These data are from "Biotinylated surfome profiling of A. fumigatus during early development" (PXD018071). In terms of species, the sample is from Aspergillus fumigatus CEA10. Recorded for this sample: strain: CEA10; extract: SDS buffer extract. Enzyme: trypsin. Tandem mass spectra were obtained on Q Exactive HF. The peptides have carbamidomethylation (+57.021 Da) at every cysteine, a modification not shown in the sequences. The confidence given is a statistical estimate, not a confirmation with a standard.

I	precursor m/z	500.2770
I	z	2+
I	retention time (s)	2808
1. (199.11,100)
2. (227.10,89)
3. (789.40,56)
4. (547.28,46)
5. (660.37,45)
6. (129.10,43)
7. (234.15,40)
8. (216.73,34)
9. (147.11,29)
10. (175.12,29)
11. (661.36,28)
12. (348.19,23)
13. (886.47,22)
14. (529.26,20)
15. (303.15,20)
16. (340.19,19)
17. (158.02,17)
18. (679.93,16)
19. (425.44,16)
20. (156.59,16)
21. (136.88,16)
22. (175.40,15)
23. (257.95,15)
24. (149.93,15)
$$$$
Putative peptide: IPEIAQNSK, very strong, 99%
Mods: none | Calculated monoisotopic mass: 998.5397 Da | Intensity explained: 42% | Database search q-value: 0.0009 | Protein match: Uncharacterized protein (KXV57_003889, A0A229WL87) | Protein's organism: Aspergillus fumigatus | Order taken from the database: A5-Q6
Peaks accounted for:
y(1)+: 147.11
y(2)+: 234.15
y(3)+: 348.19
y(5)+: 547.28
y(6)+: 660.37
y(7)+: 789.40
y(8)+: 886.47
b(3)+: 340.19
y(1)-H2O+: 129.10